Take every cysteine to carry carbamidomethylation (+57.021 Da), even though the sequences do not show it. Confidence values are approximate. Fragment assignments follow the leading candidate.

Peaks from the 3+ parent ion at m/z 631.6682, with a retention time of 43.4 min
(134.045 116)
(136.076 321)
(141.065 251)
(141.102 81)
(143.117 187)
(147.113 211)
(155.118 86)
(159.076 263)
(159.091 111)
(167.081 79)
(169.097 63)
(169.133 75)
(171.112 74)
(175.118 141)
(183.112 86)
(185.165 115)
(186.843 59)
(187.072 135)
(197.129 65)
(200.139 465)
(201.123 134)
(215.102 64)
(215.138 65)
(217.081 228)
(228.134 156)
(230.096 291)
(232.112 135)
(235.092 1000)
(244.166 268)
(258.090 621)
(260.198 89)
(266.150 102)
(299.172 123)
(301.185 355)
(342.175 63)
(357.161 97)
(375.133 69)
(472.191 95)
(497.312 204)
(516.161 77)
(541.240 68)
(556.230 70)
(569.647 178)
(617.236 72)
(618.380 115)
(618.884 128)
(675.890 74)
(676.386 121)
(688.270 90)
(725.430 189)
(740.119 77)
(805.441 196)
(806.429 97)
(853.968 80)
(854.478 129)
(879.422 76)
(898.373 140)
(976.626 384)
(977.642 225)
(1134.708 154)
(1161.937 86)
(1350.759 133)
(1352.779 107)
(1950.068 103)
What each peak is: 976.626 -> y9, 301.185 -> y3, 244.166 -> y2, 159.076 -> a2, 147.113 -> y1, 497.312 -> y5, 805.441 -> y15 2+, 725.430 -> y14 2+, 569.647 -> y16 3+, 1134.708 -> y11, 187.072 -> b2, 1350.759 -> y13, 618.884 -> y12 2+ isotope, 676.386 -> y13 2+ isotope, 618.380 -> y12 2+, 357.161 -> PCV internal, 853.968 -> y16 2+, 675.890 -> y13 2+, 375.133 -> CVD internal
Sequence: GEPCVDTGTPIRIPVGPK
Assignment confidence: almost certain, 99%
PTMs: only the fixed ones
Formula: C82H137N23O26S
Monoisotopic mass: 1891.9826 Da
Precursor error: +0.1 ppm
Intensity explained: 33%
Cleavages seen: 11 of 17
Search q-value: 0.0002
Species: Elysia crispata
Measured neutral mass: 1891.983 Da

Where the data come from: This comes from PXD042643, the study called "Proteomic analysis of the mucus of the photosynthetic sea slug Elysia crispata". Sample origin: Elysia crispata. The study characterises the protein composition of mucus secreted by the photosynthetic sea slug Elysia crispata. Mucus was collected from laboratory-reared adults as three pooled samples (seven animals each) to assess sampling reproducibility and annotate mucus protein functions. The sample: material: mucus; time: adult. The proteins underwent trypsin digestion. The instrument in this experiment was Q Exactive; ions were fragmented by HCD.